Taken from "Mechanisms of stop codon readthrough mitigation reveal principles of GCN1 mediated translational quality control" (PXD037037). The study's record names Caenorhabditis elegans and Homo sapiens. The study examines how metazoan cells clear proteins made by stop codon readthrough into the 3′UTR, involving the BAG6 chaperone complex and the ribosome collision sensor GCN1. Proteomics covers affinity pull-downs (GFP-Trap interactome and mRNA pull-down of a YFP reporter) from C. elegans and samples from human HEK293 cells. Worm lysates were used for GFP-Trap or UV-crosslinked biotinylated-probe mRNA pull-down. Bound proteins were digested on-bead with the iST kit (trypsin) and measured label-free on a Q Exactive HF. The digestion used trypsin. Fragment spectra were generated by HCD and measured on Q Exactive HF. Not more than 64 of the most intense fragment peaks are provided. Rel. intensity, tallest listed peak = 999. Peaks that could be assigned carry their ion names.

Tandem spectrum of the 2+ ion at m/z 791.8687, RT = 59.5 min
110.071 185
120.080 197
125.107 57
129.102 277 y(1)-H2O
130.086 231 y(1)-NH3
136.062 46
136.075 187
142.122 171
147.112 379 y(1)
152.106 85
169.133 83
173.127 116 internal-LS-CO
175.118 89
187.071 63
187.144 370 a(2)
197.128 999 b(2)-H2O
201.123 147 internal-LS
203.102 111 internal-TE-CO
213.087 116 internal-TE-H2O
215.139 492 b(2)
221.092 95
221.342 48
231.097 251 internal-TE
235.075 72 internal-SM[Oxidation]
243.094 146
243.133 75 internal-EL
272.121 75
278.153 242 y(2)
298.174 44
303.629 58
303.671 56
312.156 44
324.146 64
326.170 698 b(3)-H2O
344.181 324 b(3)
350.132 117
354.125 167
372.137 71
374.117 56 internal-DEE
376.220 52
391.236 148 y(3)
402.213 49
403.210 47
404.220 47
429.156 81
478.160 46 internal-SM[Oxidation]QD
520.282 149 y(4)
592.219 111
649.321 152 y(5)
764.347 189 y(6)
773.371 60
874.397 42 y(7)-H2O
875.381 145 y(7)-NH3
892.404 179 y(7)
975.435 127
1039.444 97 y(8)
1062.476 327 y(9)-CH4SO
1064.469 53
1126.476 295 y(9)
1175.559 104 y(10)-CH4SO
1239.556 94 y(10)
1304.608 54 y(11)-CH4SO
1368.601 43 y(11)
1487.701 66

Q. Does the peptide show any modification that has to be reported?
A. Yes, it bears oxidation on M6.

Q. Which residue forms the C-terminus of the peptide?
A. K (lysine).

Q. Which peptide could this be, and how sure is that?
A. LTELSM[Oxidation]QDEELMK (0.99)

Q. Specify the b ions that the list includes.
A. b2 and b3.

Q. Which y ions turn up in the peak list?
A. y1, y2, y3, y4, y5, y6, y7, y8, y9, y10 and y11.

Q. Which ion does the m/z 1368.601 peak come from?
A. The identity of the m/z 1368.601 peak is y(11): the last 11 residues (ELSMQDEELMK), charge 1+.